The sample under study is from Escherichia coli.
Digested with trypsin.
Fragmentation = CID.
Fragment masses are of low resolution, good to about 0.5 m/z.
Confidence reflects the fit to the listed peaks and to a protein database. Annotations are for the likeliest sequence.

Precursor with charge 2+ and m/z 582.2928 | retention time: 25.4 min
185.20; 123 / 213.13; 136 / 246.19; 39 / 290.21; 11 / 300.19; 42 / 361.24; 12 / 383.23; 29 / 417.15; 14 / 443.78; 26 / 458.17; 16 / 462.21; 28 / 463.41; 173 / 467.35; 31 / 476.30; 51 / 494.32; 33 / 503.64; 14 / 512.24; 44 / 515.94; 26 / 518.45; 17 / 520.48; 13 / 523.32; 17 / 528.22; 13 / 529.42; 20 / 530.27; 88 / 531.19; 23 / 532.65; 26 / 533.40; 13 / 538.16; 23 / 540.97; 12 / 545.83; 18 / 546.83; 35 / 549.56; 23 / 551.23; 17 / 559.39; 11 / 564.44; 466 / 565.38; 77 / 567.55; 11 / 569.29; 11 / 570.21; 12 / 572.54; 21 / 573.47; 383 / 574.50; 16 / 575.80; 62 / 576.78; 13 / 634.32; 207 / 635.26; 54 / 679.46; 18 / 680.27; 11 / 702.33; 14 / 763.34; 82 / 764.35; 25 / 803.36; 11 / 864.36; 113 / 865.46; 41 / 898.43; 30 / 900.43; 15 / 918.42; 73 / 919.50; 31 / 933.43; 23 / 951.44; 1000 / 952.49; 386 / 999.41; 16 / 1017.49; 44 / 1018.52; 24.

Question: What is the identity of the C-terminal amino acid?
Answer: K, that is, lysine.

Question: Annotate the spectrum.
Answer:
ion	m/z
y_2 +VK	246.19
y_3 +D	361.24
y_4 +T	462.21
y_6 +GD	634.32
y_7 +E	763.34
y_8 +T	864.36
y_9 +S	951.44
y_9++	476.30
b_2 +VI	213.13
b_3 +S	300.19
b_5 +TE	530.27
b_9	918.42
b_10 +V	1017.49
y_9-H2O	933.43
b_4-H2O	383.23
b_5-H2O	512.24
a_2	185.20
precursor-H2O++	573.47
b_5 isotope	531.19
y_6 isotope	635.26
y_7 isotope	764.35
y_8 isotope	865.46
b_9 isotope	919.50
y_9 isotope	952.49
b_10 isotope	1018.52

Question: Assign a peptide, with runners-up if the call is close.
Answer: VISTEGDTDVK
Probability correct: 99%
Other contenders: -

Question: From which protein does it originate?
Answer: Diaminopropionate ammonia-lyase (ygeX, P66901), residues 373 to 383.

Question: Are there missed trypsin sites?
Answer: It has none.

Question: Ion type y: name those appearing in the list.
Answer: y2, y3, y4, y6, y7, y8 and y9.

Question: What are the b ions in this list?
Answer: b2, b3, b5, b9 and b10.